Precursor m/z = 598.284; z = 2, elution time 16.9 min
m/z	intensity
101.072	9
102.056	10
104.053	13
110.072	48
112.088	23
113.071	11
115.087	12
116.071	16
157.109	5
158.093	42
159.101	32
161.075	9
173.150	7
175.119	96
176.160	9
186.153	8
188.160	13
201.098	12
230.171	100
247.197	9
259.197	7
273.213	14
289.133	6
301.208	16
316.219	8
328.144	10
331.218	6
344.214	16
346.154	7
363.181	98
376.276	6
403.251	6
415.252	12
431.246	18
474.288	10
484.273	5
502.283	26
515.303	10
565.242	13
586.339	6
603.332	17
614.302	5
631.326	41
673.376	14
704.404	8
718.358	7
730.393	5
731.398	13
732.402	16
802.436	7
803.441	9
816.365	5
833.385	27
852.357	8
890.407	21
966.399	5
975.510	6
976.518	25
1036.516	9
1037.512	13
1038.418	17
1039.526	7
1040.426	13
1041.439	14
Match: [+229.1629]-NSAESDGMR
Conf.: 99%
PTMs: a TMT 6/10/11-plex tag on the N-terminus
Formula: C43[13C]4H79N14[15N]O19S
Protein match: Xaa-Pro aminopeptidase 1 (Xpnpep1, Q6P1B1)
Protein positions: 323-331
Taxon: Mus musculus
Observed mass: 1194.553 Da
Identified fragments: 102.056: Imm-E; 104.053: Imm-M; 112.088: Imm-R-NH3; 157.109: y1-H2O; 158.093: y1-NH3; 175.119: y1; 230.171: tag ion; 289.133: y2-NH3; 316.219: a1; 344.214: b1; 346.154: y3-NH3; 363.181: y3; 403.251: a2; 431.246: b2; 474.288: a3; 484.273: b3-H2O; 502.283: b3; 565.242: y5; 603.332: a4; 614.302: b4-NH3; 631.326: b4; 718.358: b5; 816.365: b6-NH3; 833.385: b6; 852.357: y8; 890.407: b7

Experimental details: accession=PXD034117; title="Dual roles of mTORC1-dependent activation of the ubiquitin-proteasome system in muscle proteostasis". Sample species: Mus musculus. Sample conditions: material: skeletal muscle. Protease for the digest: trypsin. Tandem mass spectra were obtained on Q Exactive HF.